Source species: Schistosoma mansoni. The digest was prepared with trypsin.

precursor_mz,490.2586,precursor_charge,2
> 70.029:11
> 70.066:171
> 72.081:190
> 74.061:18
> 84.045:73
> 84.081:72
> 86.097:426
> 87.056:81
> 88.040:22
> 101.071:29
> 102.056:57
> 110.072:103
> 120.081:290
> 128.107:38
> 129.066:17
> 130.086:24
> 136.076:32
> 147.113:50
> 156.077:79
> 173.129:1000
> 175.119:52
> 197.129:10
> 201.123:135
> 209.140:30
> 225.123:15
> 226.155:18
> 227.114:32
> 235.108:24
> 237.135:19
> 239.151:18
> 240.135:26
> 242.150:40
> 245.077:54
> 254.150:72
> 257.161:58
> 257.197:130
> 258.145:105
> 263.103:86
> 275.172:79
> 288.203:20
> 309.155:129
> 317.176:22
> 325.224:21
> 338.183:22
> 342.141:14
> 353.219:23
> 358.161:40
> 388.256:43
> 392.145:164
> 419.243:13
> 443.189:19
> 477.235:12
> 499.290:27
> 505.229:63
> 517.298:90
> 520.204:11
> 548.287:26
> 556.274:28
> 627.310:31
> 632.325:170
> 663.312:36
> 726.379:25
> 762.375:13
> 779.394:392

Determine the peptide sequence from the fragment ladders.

With m/z 490.2586 and charge 2+, the precursor has a neutral mass of 978.503 Da.

Take water plus a proton (19.018) as the start and read the y series from the C-terminus:
y1 147.113: +128.095 = K
y2 275.172: +128.059 = Q
y3 388.256: +113.084 = L/I
y4 517.298: +129.042 = E
y5 632.325: +115.027 = D
y6 779.394: +147.069 = F
Delta mass, final y ion to intact peptide (MH+): 200.12 = maybe L/I + S, or T + V; order not shown

The steps fix [gap 200.12]FDELQK, where a mass stands for residues that they leave open. L is written for L/I.

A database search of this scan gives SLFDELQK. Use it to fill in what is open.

The gap of 200.12 is SL, calculated 200.116.
Peptide mass: 978.502 Da (calculated).

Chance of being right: 99%
Matched peaks: imm. E-H2O (84.05), imm. K-NH3 (84.08), imm. L/I (86.10), imm. D (88.04), imm. Q (101.07), imm. E (102.06), imm. F (120.08), y1-NH3 (130.09), y1 (147.11), a2 (173.13), b2 (201.12), FD-CO internal (235.11), LQ internal (242.15), DE internal (245.08), y2-H2O (257.16), y2-NH3 (258.15), FD internal (263.10), y2 (275.17), DEL internal (358.16), y3 (388.26), FDE internal (392.15), y4-H2O (499.29), LFDE internal (505.23), y4 (517.30), y5 (632.33), y6 (779.39)